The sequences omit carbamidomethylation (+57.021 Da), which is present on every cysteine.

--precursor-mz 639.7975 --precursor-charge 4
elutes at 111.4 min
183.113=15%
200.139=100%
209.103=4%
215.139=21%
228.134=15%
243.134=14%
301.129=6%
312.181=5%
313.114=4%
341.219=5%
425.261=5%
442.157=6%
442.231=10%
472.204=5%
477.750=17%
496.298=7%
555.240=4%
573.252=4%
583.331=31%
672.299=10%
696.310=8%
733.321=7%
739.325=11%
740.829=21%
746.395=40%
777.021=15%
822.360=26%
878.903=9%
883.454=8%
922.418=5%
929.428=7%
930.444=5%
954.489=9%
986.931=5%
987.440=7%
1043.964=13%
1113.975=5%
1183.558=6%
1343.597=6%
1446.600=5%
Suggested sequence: NILENDTIYHCNDAHYSALHR, 0.99
Modifications: only the fixed ones; Calculated monoisotopic mass: 2555.1612 Da; Backbone bonds with an ion: 17 of 20; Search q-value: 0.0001; Measured neutral mass: 2555.161 Da
Marked peaks: 200.14 is a(2), 746.40 is y(6), 583.33 is y(5), 822.36 is y(13) 2+, 740.83 is y(12) 2+, 215.14 is int(TI), 477.75 is y(8) 2+, 777.02 is y(19) 3+, 228.13 is b(2), 243.13 is int(LE), 1043.96 is y(17) 2+, 739.33 is y(18) 3+, 672.30 is y(11) 2+, 442.23 is y(7) 2+, 954.49 is y(8), 878.90 is y(14) 2+, 696.31 is y(17) 3+, 883.45 is y(7), 496.30 is y(4), 929.43 is y(15) 2+, 987.44 is y(16) 2+ isotope, 1343.60 is y(11), 301.13 is int(YH), 1183.56 is y(10), 312.18 is y(2), 986.93 is y(16) 2+, 341.22 is b(3), 425.26 is y(3), 472.20 is int(LEND), 209.10 is int(AH)

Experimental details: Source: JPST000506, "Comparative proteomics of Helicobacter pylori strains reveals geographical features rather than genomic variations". The sample: organism: Helicobacter pylori. Digested with trypsin.